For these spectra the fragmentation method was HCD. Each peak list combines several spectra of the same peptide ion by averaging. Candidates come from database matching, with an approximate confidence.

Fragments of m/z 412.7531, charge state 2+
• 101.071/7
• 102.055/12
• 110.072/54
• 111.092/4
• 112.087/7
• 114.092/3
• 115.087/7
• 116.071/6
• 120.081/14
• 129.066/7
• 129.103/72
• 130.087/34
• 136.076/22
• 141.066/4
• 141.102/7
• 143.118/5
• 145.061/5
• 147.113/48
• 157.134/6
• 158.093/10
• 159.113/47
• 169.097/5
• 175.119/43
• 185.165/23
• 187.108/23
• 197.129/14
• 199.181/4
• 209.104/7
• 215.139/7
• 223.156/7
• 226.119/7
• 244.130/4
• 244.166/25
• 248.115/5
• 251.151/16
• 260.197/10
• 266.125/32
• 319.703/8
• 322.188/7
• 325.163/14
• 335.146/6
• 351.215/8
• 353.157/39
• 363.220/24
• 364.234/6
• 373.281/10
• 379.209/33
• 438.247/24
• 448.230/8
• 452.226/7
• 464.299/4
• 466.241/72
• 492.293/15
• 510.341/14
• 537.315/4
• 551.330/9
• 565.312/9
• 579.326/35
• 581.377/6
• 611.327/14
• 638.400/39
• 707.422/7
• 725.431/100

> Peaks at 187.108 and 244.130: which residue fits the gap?
Peak-to-peak difference 57.022; matches glycine (G), residue mass 57.021.

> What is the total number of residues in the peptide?
It has 8 residues.

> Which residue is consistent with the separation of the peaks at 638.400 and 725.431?
That is a gap of 87.031, so it matches serine (S) (residue mass 87.032).

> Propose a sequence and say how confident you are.
- VSGAHLIK, probability 0.99

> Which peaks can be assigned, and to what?
  101.071 GA-CO internal
  110.072 H immonium
  129.066 GA internal
  129.103 y1-H2O
  130.087 y1-NH3
  145.061 SG internal
  147.113 y1
  159.113 a2
  169.097 b2-H2O
  187.108 b2
  209.104 AH internal
  223.156 HL-CO internal
  226.119 b3-H2O
  244.130 b3
  251.151 HL internal
  260.197 y2
  266.125 GAH internal
  319.703 y6++
  322.188 AHL internal
  353.157 SGAH internal
  363.220 y7++
  364.234 HLI internal
  373.281 y3
  379.209 GAHL internal
  452.226 b5
  510.341 y4
  537.315 a6
  565.312 b6
  581.377 y5
  638.400 y6
  707.422 y7-H2O
  725.431 y7

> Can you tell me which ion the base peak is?
The ion at m/z 725.431 is y7, corresponding to the last 7 residues (SGAHLIK), charge 1+.

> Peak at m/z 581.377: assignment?
m/z 581.377 is identified as y5, representing the last 5 residues (AHLIK), charge 1+.